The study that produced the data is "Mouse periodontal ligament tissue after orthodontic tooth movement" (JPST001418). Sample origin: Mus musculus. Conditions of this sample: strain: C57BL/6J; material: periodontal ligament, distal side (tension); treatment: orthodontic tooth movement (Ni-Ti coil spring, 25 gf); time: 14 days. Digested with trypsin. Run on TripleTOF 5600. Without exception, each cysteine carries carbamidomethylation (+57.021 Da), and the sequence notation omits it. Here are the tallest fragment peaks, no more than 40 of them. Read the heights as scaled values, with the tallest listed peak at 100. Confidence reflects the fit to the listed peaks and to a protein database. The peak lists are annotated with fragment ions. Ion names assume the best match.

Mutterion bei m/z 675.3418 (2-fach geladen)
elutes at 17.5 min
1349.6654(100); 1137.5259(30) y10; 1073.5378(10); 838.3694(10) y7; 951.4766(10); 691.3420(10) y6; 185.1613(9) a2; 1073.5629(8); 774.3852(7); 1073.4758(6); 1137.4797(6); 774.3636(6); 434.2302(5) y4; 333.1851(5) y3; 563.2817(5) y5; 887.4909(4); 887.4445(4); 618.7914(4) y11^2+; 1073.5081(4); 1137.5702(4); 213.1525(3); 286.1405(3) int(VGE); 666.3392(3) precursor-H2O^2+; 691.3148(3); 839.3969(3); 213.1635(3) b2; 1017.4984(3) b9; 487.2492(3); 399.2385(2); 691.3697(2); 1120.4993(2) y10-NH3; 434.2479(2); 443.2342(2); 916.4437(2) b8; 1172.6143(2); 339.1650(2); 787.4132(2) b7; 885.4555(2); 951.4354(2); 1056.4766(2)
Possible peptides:
#1 LVGEIM(+15.99)QETGTR | 99%
PTMs: oxidation on M6
Calculated monoisotopic mass: 1348.6657 Da
Matched intensity: 32%
Bond coverage: 7 of 11
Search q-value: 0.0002
Protein match: Vigilin (Hdlbp, Q8VDJ3)
Species: Mus musculus
Stretches of unproven order: G3-I5, G10-R12